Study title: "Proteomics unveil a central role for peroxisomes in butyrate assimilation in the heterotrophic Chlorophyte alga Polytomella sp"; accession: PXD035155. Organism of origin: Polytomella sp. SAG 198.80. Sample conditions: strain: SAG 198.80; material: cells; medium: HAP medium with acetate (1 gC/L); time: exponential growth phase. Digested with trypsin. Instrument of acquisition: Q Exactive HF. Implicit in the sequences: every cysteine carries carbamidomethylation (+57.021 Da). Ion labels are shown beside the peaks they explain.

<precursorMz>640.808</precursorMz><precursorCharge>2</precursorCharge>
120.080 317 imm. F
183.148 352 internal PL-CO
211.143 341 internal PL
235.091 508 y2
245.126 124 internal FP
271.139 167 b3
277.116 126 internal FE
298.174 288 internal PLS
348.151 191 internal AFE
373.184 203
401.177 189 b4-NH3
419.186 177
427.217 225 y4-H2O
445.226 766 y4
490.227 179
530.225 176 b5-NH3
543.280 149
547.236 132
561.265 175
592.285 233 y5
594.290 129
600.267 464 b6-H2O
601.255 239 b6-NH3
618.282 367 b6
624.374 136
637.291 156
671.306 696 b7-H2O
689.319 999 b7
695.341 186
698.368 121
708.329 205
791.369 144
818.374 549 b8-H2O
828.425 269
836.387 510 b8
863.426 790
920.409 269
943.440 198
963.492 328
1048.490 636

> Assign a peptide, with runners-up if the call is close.
QAAFEAAFPLSE (0.99)

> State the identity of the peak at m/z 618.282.
The peak at m/z 618.282 is b6: the first 6 residues (QAAFEA), charge 1+.

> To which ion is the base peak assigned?
m/z 689.319: b7, the first 7 residues (QAAFEAA), charge 1+.

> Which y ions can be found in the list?
y2, y4 and y5.